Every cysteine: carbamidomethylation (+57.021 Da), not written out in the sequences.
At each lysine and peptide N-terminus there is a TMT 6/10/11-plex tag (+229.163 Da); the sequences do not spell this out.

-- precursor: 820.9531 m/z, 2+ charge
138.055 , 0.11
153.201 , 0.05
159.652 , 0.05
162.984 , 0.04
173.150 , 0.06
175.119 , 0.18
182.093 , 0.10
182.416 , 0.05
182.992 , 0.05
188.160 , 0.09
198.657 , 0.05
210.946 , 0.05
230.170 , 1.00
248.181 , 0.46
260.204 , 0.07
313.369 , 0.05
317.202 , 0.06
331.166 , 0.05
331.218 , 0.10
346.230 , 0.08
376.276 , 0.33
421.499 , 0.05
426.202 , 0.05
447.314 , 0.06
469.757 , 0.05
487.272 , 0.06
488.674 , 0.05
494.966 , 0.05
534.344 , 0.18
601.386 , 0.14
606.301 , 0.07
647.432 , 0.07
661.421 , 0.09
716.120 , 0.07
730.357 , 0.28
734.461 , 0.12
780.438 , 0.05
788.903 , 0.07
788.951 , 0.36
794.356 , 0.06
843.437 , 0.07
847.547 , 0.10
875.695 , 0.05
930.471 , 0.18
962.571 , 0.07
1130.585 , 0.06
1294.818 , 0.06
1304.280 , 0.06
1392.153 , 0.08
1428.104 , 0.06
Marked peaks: {"376.276": "y1 +K", "447.314": "y2 +A", "534.344": "y3 +S", "647.432": "y4 +I", "734.461": "y5 +S", "847.547": "y6 +L", "962.571": "y7 +D", "794.356": "b5", "487.272": "b3-CH4SO", "730.357": "b5-CH4SO", "843.437": "b6-CH4SO", "930.471": "b7-CH4SO", "1130.585": "b9-CH4SO", "788.951": "precursor-CH4SO(2+)", "230.170": "tag ion"}
Proposed peptides:
1. M[+15.9949]SSQDLSISAK	99%
Error: +3.6 ppm
Explained intensity: 52%
Backbone bonds with an ion: 7 of 10
Protein match: Mitochondrial glutamate carrier 2 (Slc25a18, Q9DB41)
Taxon: Mus musculus
Measured neutral mass: 1639.892 Da
Order taken from the database: M1-Q4

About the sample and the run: Organism(s): Mus musculus. Experimental condition: material: spinal cord, Triton X-100 insoluble fraction; extract: 0.5% Triton X-100 insoluble fraction. Cleavage enzyme: trypsin. The instrument used was Orbitrap Fusion Lumos.